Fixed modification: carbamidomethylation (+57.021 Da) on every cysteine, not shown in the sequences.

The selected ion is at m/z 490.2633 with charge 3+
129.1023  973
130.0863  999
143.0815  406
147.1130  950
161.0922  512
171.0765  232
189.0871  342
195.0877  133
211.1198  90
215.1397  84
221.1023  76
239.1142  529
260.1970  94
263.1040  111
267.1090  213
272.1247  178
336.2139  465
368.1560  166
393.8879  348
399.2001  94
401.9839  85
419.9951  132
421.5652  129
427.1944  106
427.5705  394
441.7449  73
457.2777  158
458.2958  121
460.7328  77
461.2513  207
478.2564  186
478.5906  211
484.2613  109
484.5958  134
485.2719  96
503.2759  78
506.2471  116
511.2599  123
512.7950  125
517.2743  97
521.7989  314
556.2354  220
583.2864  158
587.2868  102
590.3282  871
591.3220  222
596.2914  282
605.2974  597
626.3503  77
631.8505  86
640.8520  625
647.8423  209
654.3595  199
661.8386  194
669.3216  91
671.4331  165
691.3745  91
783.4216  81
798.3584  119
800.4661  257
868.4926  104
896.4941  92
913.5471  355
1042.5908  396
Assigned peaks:
m/z 147.11: y1
m/z 260.20: y2
m/z 458.30: y4
m/z 336.21: y6(2+)
m/z 800.47: y7
m/z 913.55: y8
m/z 457.28: y8(2+)
m/z 1042.59: y9
m/z 521.80: y9(2+)
m/z 590.33: y10(2+)
m/z 393.89: y10(3+)
m/z 640.85: y11(2+)
m/z 427.57: y11(3+)
m/z 691.37: y12(2+)
m/z 461.25: y12(3+)
m/z 189.09: b2
m/z 427.19: b4
m/z 556.24: b5
m/z 669.32: b6
m/z 798.36: b7
m/z 506.25: b9(2+)
m/z 605.30: b11(2+)
m/z 661.84: b12(2+)
m/z 129.10: y1-H2O
m/z 130.09: y1-NH3
m/z 512.80: y9-H2O(2+)
m/z 631.85: y11-H2O(2+)
m/z 171.08: b2-H2O
m/z 272.12: b3-H2O
m/z 596.29: b11-H2O(2+)
m/z 161.09: a2
m/z 399.20: a4
m/z 484.26: precursor-H2O(3+)
m/z 211.12: internal TH-CO
m/z 215.14: internal TI
m/z 221.10: internal TH-H2O
m/z 239.11: internal TH
m/z 267.11: internal HE
m/z 368.16: internal THE
m/z 484.60: precursor-H2O(3+) isotope
ID: STTHELEGRPTIK
Est. probability: 99%
Molecular formula: C62H105N19O22
Intensity explained: 79%
Cleavages seen: 10 of 12
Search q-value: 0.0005
Taxon: Dicentrarchus labrax
Peptide ends: one end was not made by the enzyme
Residues whose order the peaks leave open: G8-R9, P10-T11

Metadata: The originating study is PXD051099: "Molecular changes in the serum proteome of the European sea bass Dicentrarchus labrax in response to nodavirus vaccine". The sample was taken from Dicentrarchus labrax. Sample details: material: blood serum. The proteins had been digested by trypsin. Acquisition was done on Orbitrap Exploris 480.